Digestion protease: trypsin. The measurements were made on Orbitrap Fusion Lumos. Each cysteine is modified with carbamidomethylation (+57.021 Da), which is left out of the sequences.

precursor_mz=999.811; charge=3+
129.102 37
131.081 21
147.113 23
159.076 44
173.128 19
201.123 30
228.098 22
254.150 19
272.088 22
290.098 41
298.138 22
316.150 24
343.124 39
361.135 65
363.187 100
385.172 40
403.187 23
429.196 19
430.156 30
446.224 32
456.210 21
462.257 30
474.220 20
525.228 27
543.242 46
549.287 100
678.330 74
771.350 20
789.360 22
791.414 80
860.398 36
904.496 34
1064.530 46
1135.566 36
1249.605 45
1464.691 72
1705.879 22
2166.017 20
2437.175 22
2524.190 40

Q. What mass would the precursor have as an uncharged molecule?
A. Take the m/z, subtract 1.00728, multiply what remains by 3, and you get 2996.411 Da.

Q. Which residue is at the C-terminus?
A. Lysine, symbol K.

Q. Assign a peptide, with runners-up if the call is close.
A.
1) ASSDLSIASSEEDKLSQNACILESVSEK (confidence 99%)

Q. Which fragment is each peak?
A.
m/z 549.287: y5
m/z 363.187: y3
m/z 791.414: y7
m/z 678.330: y6
m/z 1464.691: y13
m/z 361.135: b4
m/z 1064.530: y9
m/z 543.242: b6-18
m/z 1249.605: y11
m/z 159.076: b2
m/z 290.098: SSD internal
m/z 2524.190: y23
m/z 343.124: b4-18
m/z 129.102: y1-18
m/z 1135.566: y10
m/z 904.496: y8
m/z 446.224: a5
m/z 462.257: y4
m/z 201.123: LS internal
m/z 316.150: SDL internal
m/z 147.113: y1
m/z 228.098: b3-18
m/z 2437.175: y22
m/z 298.138: SDL-18 internal
m/z 1705.879: y15
m/z 272.088: SSD-18 internal
m/z 131.081: a2
m/z 456.210: b5-18
m/z 2166.017: y19
m/z 474.220: b5
m/z 173.128: LS-28 internal

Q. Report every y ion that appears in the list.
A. y1, y3, y4, y5, y6, y7, y8, y9, y10, y11, y13, y15, y19, y22 and y23.